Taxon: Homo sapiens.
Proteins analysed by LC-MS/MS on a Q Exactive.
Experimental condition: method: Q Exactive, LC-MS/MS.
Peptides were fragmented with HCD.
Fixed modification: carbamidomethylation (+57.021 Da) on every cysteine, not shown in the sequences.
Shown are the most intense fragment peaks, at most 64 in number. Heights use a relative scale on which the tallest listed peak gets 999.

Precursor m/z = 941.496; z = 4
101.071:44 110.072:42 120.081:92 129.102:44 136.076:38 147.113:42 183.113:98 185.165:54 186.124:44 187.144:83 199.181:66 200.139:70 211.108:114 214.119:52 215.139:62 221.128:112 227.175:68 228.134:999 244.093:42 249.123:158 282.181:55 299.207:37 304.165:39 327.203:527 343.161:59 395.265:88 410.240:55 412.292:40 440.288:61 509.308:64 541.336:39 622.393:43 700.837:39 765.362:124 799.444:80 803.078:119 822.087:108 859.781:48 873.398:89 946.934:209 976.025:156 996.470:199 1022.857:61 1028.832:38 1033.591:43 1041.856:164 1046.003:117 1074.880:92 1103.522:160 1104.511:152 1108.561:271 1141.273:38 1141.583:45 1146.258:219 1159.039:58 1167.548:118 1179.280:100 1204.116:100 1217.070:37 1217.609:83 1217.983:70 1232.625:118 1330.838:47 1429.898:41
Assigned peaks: 101.07 (Imm-Q), 110.07 (Imm-H), 120.08 (Imm-F), 186.12 (int NV-CO), 187.14 (int IT-CO), 199.18 (int LL-CO), 200.14 (a2), 211.11 (b2-NH3), 214.12 (int NV), 215.14 (int IT), 221.13 (int FT-CO), 227.18 (int LL), 228.13 (b2), 244.09 (int QD), 249.12 (int FT), 299.21 (a3), 327.20 (b3), 343.16 (int VQD), 412.29 (a4), 440.29 (b4), 541.34 (b5), 622.39 (b6-H2O), 700.84 (y11++), 765.36 (y12++), 799.44 (y6), 873.40 (y14++), 946.93 (y15++), 996.47 (y16++), 1022.86 (y26+++), 1041.86 (y27+++), 1046.00 (y17++), 1074.88 (y28+++), 1103.52 (y18++), 1108.56 (y29+++), 1146.26 (y30+++), 1159.04 (y19-NH3++), 1167.55 (y19++), 1179.28 (y31+++), 1217.07 (y20++), 1330.84 (b13), 1429.90 (b14)
Plausible peptides:
  LNVITVGPRGPLLVQDVVFTDEMAHFDRERIPE 99%
Modifications: none
Calculated monoisotopic mass: 3761.9563 Da
Backbone bonds with an ion: 16 of 32
Source protein: Catalase (CAT, P04040)
Precursor neutral mass: 3761.955 Da